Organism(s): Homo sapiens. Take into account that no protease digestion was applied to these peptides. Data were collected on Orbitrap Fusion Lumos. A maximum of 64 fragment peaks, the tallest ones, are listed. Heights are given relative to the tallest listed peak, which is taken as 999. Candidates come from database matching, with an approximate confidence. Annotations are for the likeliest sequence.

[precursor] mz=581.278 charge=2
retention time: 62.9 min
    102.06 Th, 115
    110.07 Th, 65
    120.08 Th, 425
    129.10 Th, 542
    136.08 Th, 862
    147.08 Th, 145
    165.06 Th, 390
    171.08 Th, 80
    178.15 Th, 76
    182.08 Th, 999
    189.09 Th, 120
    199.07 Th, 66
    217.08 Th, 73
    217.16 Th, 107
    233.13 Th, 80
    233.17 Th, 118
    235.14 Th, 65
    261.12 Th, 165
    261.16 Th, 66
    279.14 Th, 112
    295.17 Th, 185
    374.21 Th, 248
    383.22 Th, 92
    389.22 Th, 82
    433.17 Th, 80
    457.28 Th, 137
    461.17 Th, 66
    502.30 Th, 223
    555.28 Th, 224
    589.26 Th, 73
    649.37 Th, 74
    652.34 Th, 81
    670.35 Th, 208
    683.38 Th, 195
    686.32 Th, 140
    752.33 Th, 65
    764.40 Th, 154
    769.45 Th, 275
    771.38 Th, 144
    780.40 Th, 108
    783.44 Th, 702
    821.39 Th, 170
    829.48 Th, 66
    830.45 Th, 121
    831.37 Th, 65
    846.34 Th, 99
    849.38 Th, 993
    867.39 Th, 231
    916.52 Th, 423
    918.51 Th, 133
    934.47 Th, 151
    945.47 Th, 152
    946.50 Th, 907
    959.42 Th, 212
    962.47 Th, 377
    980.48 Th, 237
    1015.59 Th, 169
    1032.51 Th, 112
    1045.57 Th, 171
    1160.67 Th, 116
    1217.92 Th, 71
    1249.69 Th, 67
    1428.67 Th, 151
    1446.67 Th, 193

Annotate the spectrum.
a1 102.06 | imm F 120.08 | imm Y 136.08 | y1 182.08 | a2 189.09 | b2-H2O 199.07 | b2 217.08 | int(PY-CO) 233.13 | int(PY) 261.12 | y2 295.17 | int(PYL) 374.21 | int(KPY) 389.22 | b4-H2O 461.17 | int(KPYL) 502.30 | y4 555.28 | b5-H2O 589.26 | y5 683.38 | b6-H2O 686.32 | y6 830.45 | b7-H2O 849.38 | b7 867.39 | y7 945.47 | b8-H2O 962.47 | b8 980.48 | y8 1032.51

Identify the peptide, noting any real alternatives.
ESDFKPYLY 99%